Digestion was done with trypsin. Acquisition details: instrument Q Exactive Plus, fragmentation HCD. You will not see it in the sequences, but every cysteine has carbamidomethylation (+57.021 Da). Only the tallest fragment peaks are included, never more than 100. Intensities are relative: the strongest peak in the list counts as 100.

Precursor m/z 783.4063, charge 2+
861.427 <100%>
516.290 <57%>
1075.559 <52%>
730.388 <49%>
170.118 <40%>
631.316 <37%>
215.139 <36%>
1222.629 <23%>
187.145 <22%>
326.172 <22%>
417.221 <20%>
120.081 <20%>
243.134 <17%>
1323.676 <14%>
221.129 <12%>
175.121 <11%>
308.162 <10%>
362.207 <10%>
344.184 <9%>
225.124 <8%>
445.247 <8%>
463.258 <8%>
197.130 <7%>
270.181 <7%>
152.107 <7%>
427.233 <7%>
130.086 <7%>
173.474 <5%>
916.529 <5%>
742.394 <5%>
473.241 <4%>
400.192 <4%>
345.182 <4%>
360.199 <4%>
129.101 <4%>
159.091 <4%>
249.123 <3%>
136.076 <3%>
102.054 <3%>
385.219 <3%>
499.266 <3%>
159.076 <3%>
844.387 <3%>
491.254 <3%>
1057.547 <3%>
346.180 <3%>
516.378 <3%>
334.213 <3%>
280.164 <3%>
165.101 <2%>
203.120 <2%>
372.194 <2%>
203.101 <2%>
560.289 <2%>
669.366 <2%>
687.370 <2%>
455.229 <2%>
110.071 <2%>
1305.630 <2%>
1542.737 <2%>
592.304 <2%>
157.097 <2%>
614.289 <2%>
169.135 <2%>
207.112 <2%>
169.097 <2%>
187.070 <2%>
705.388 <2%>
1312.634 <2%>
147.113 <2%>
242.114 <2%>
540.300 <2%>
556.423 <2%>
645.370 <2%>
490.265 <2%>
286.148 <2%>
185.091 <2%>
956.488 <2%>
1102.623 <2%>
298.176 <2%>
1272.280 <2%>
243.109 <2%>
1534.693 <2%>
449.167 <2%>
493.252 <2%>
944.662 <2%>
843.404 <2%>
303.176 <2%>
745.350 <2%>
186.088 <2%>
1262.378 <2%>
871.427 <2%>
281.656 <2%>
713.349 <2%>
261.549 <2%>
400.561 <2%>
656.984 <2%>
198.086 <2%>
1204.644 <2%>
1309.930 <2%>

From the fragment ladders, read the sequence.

A precursor at m/z 783.4063 with charge 2+ means a neutral mass of 1564.798 Da.

y series read C-terminus first; origin at water plus a proton (19.018):
y1 175.121: +156.103 = R
y2 303.176: +128.055 = Q
y3 360.199: +57.023 = G
y4 417.221: +57.022 = G
y5 516.290: +99.069 = V
y6 631.316: +115.026 = D
y7 730.388: +99.072 = V
y8 861.427: +131.039 = M
y? 1075.559: +214.132 = a gap that may be L/I + T (this step gives no order)
y? 1222.629: +147.070 = F
y? 1323.676: +101.047 = T
Final y -> MH+: 242.13 = a gap that may be E + L/I, or K + N (this step gives no order)

b ladder (N-terminus first), start = proton (1.007):
b2 243.134: +242.127 = a gap that may be E + L/I, or K + N (this step gives no order)
b3 344.184: +101.050 = T
b4 491.254: +147.070 = F
b? 705.388: +214.134 = a gap that may be L/I + T (this step gives no order)

Putting the steps together: {242.127}TF{214.134}MVDVGGQR. This is not a full sequence.

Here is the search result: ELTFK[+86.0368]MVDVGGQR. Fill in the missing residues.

242.127: EL, 242.127 by calculation
214.134: K[+86.0368], 214.132 by calculation
Calculated mass 1564.792 Da; observed 1564.798 Da.

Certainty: high
Fragment annotation: {"a1": 102.05, "Imm-F": 120.08, "int VG-CO": 129.10, "int VG": 157.10, "y1": 175.12, "int GQ": 186.09, "a2": 215.14, "int TF-CO": 221.13, "b2-H2O": 225.12, "int GGQ": 243.11, "b2": 243.13, "int TF": 249.12, "y2-NH3": 286.15, "y2": 303.18, "b3-H2O": 326.17, "int FK[+86.0368]-CO": 334.21, "b3": 344.18, "int K[+86.0368]M": 346.18, "y3": 360.20, "int FK[+86.0368]": 362.21, "y4-NH3": 400.19, "y4": 417.22, "int K[+86.0368]MV": 445.25, "a4": 463.26, "b4-H2O": 473.24, "b4": 491.25, "int FK[+86.0368]M": 493.25, "y5-NH3": 499.27, "y5": 516.29, "y6-NH3": 614.29, "y6": 631.32, "b5-H2O": 687.37, "b5": 705.39, "y7": 730.39, "y8": 861.43, "y9-H2O": 1057.55, "y9": 1075.56, "y10": 1222.63, "y11": 1323.68}